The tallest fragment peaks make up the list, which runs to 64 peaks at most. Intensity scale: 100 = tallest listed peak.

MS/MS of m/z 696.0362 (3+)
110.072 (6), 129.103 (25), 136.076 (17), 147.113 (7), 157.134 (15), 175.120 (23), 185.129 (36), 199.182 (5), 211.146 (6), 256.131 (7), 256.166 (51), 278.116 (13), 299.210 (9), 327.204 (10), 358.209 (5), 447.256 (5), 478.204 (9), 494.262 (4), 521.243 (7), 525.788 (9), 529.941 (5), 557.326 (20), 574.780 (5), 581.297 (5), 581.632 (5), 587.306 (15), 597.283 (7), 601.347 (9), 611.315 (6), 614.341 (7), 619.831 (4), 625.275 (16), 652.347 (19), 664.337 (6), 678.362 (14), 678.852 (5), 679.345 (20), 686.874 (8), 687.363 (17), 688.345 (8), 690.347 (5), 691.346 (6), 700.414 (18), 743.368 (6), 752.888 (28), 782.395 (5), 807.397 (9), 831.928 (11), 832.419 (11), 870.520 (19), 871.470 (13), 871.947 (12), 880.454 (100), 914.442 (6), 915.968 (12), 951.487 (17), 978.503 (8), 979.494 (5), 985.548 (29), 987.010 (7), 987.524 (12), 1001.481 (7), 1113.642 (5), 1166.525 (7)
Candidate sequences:
1) LAAAPGTPWSRPPAHETAQK [99%]
Modifications: none
Monoisotopic mass: 2085.0756 Da
Intensity explained: 45%
From protein: YcaO domain-containing protein (DVU_1223, Q72CR0)
Position in protein: 34-53
Neutral mass: 2085.087 Da
Peak assignments: [(110.072, "imm(H)"), (129.103, "y1-H2O"), (147.113, "y1"), (157.134, "a2"), (185.129, "b2"), (256.131, "int PGT"), (256.166, "b3"), (299.210, "a4"), (327.204, "b4"), (447.256, "y4"), (678.362, "b14-H2O++"), (678.852, "b14-NH3++"), (752.888, "y13++"), (831.928, "y15++"), (880.454, "y16++"), (915.968, "y17++"), (951.487, "y18++"), (978.503, "y9"), (987.010, "y19++")]

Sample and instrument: The study's record names Nitratidesulfovibrio vulgaris str. Hildenborough and Methanococcus maripaludis S2. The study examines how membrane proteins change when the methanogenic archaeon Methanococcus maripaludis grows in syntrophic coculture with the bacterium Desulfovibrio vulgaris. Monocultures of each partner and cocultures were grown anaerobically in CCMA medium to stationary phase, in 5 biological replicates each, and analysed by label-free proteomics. Conditions of this sample: material: whole cells; medium: CCMA medium, anaerobic, 37 °C; time: stationary phase. The enzyme used for digestion was trypsin. The mass spectrometer used was Orbitrap Exploris 480, with HCD as the fragmentation method.